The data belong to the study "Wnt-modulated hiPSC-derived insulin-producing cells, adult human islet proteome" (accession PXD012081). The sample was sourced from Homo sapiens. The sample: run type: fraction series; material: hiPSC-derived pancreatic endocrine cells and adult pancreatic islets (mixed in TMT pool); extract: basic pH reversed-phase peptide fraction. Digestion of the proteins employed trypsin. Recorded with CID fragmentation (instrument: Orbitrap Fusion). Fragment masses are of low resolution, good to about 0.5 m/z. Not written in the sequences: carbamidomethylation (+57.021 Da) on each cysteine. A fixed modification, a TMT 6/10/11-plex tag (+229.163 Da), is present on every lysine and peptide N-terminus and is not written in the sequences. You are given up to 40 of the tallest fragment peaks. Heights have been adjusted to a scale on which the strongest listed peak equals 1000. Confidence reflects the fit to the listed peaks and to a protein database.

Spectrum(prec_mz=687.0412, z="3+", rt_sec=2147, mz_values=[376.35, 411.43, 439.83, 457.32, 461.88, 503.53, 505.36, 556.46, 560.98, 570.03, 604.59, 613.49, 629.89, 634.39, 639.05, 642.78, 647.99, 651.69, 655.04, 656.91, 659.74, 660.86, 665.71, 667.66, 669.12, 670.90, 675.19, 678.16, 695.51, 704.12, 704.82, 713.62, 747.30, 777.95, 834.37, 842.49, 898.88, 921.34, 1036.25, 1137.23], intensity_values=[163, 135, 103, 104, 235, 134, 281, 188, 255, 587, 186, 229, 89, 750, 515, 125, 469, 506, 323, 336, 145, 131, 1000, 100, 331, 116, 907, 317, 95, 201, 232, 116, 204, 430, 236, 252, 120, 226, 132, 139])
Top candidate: NIVQHTTDSSLEEK
Confidence in the match: 99%
Formula: C82[13C]8H149N21[15N]2O31
Calculated monoisotopic mass: 2058.0999 Da
Share of listed intensity explained: 45%
Bonds covered: 9 of 13
Protein's organism: Homo sapiens
Precursor neutral mass: 2058.102 Da
Order not fixed by the main ion series: N1-I2, Q4-H5, T6-D8
Fragment ions:
376.35  y1
411.43  b5(2+)
457.32  b2
503.53  b7-H2O(2+)
505.36  y2
556.46  b3
570.03  b8(2+)
604.59  b9-H2O(2+)
613.49  b9(2+)
634.39  y3
647.99  b10-H2O(2+)
656.91  b10(2+)
713.62  b11(2+)
747.30  y4
777.95  b12(2+)
834.37  y5
842.49  b13(2+)
921.34  y6